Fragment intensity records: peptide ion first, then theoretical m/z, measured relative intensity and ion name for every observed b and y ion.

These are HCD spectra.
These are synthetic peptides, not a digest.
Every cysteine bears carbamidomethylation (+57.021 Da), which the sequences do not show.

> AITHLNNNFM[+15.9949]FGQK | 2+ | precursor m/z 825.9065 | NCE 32
147.113 31 y1
185.128 35 b2
275.171 11 y2
286.176 9 b3
332.193 67 y3
423.235 100 b4
479.261 55 y4
513.262 16 b9++
536.319 51 b5
586.779 12 b10++
626.297 22 y5
650.362 18 b6
683.322 59 y11++
733.846 45 y12++
764.405 19 b7
773.365 17 y6
878.448 35 b8
887.408 16 y7
1001.451 22 y8
1025.516 35 b9
1115.494 71 y9
1172.552 19 b10
1228.578 55 y10
1319.620 11 b11
1365.637 12 y11
1376.642 9 b12

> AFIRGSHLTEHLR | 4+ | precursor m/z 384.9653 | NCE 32
175.119 36 y1
213.135 15 y3++
219.113 6 b2
277.656 2 y4++
288.203 30 y2
302.503 5 y7+++
328.180 12 y5++
384.722 11 y6++
385.209 10 b7++
402.555 2 y10+++
425.262 46 y3
440.249 20 y11+++
441.751 2 b8++
453.251 6 y7++
488.298 1 b4
489.272 20 y12+++
492.275 2 b9++
525.278 3 y9++
545.319 1 b5
554.305 40 y4
556.796 1 b10++
603.329 2 y10++
632.352 5 b6
655.352 100 y5
659.871 2 y11++
768.436 21 y6

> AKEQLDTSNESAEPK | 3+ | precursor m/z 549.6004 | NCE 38
147.113 14 y1
187.108 1 y3++
200.139 14 b2
244.166 100 y2
329.182 6 b3
373.208 4 y3
393.703 3 b7++
444.245 12 y4
457.241 9 b4
531.277 31 y5
570.325 5 b5
660.320 16 y6
685.352 11 b6
774.363 13 y7
786.399 5 b7
861.395 7 y8
873.431 2 b8
962.443 2 y9
987.474 2 b9

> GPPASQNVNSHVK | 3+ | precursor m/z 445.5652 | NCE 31
147.113 10 y1
155.081 42 b2
246.181 7 y2
323.171 4 b4
410.203 4 b5
470.272 8 y4
506.762 11 y9++
538.262 5 b6
542.281 10 y10++
584.315 27 y5
590.807 100 y11++
652.305 5 b7
683.383 9 y6
797.426 16 y7
925.485 5 y8
1012.517 21 y9
1083.554 7 y10

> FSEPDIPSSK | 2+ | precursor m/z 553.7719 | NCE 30
147.113 27 y1
234.145 7 y2
235.108 28 b2
364.150 5 b3
372.200 29 y7++
418.230 83 y4
531.314 18 y5
646.341 7 y6
743.393 100 y7
872.436 17 y8
959.468 18 y9

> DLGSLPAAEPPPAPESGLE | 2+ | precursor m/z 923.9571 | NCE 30
148.060 90 y1
229.118 51 b2
261.145 36 y2
286.140 14 b3
373.172 19 b4
631.293 55 y6
799.383 20 y8
854.425 21 b9
896.436 44 y9
993.489 100 y10
1216.621 21 b13

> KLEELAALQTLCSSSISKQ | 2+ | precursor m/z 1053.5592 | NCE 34
147.076 100 y1
242.186 32 b2
275.171 56 y2
362.203 72 y3
371.229 30 b3
475.287 18 y4
500.271 23 b4
562.320 20 y5
613.356 33 b5
649.352 21 y6
684.393 47 b6
736.384 35 y7
755.430 56 b7
868.514 60 b8
896.414 56 y8
996.572 31 b9
1009.498 24 y9
1097.620 21 b10
1110.546 32 y10
1210.704 19 b11
1238.604 27 y11
1351.689 18 y12

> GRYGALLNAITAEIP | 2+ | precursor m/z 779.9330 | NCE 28
116.071 39 y1
229.155 23 y2
458.754 22 b9++
505.252 4 b5
515.296 16 b10++
530.282 2 y5
565.819 36 b11++
601.338 33 b12++
618.336 5 b6
665.859 100 b13++
714.403 4 y7
722.401 16 b14++
731.420 8 b7
845.463 9 b8
916.500 21 b9
1029.584 43 b10
1130.632 16 b11
1201.669 11 b12
1330.711 86 b13
1443.795 22 b14

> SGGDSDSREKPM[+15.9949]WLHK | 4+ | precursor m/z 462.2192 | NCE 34
145.061 71 b2
147.113 100 y1
202.082 13 b3
284.172 28 y2
317.109 12 b4
414.215 23 y6++
414.225 23 y9+++
443.236 41 y10+++
510.589 31 y12+++
548.931 23 y13+++
567.939 60 y14+++
586.946 66 y15+++
664.351 10 y10++
765.380 14 y12++
822.894 11 y13++
827.423 13 y6

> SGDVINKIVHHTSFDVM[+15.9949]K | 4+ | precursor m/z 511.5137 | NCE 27
145.061 30 b2
147.113 9 y1
260.088 27 b3
359.156 12 b4
393.217 13 y3
472.240 6 b5
490.729 11 y8++
508.244 5 y4
524.605 12 y13+++
559.258 14 y9++
562.299 32 y14+++
595.322 33 y15+++
608.793 9 y10++
633.665 84 y16+++
652.672 100 y17+++
655.312 7 y5
665.335 21 y11++
714.378 10 b7
786.404 12 y13++
827.462 7 b8

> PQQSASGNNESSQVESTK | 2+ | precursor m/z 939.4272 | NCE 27
147.113 12 y1
226.119 100 b2
248.160 20 y2
335.193 64 y3
354.177 88 b3
441.209 34 b4
464.235 62 y4
512.246 42 b5
563.304 35 y5
599.278 26 b6
656.300 6 b7
683.808 2 y13++
691.362 15 y6
719.326 1 y14++
770.343 14 b8
778.394 25 y7
826.872 46 y16++
865.426 51 y8
884.386 12 b9
890.901 25 y17++
994.469 24 y9
1013.428 21 b10
1100.460 8 b11
1108.512 29 y10
1187.492 5 b12
1222.555 16 y11
1279.576 65 y12
1315.551 8 b13
1366.608 95 y13
1414.619 18 b14
1437.645 40 y14
1524.677 67 y15
1543.662 18 b15
1630.694 4 b16
1652.736 42 y16
1731.742 1 b17